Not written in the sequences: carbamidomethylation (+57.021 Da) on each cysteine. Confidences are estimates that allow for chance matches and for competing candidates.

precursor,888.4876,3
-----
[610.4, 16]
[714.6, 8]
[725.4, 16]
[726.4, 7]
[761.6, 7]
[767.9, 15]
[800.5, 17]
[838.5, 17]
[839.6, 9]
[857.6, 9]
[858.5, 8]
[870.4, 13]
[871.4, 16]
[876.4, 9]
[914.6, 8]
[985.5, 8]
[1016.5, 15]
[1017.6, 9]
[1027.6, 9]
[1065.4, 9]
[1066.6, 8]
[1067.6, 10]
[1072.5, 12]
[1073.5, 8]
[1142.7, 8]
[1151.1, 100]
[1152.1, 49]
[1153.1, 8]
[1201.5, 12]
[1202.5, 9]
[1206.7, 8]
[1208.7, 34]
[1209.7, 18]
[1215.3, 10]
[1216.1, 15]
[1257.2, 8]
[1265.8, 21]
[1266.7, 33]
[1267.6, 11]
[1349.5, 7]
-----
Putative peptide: K(+4.03)TEPATGFIDGDLIESFLDISR(+6.02)PK(+4.03)
How sure: 99%
Runners-up: -
PTMs: a SILAC label on K1, a heavy SILAC label on R22 and a SILAC label on K24
Chemical formula: C113[13C]6H181[2H]8N29O39
Mass error: +0.3 ppm
Source protein: DNA damage-binding protein 1 (DDB1, Q16531)
Position in protein: 1081-1104
Residues the ladder does not order: P4-T6, G7-F8, I9-D10, G11-D12, I20-R22, P23-K24
Fragment matches:
610.4,y5
725.4,y6
838.5,y7
985.5,y8
1072.5,y9
1201.5,y10
714.6,y12++
800.5,y14++
914.6,y16++
1016.5,y18++
1151.1,y21++
767.9,y21+++
1216.1,y22++
1266.7,y23++
1349.5,b13
1027.6,b19++
1208.7,b22++
1206.7,y22-H2O++
1257.2,b23++ or y23-H2O++
726.4,y6 iso1
839.6,y7 iso1
1073.5,y9 iso1
1202.5,y10 iso1

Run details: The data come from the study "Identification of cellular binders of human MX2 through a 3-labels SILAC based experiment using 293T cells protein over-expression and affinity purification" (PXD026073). The sample material stems from Homo sapiens. Experimental condition: strain: 293T; material: cell lysate; extract: streptavidin affinity purification. The digest was prepared with trypsin. Mass spectrometer: LTQ Orbitrap Velos. Fragment m/z values are accurate only to about 0.5.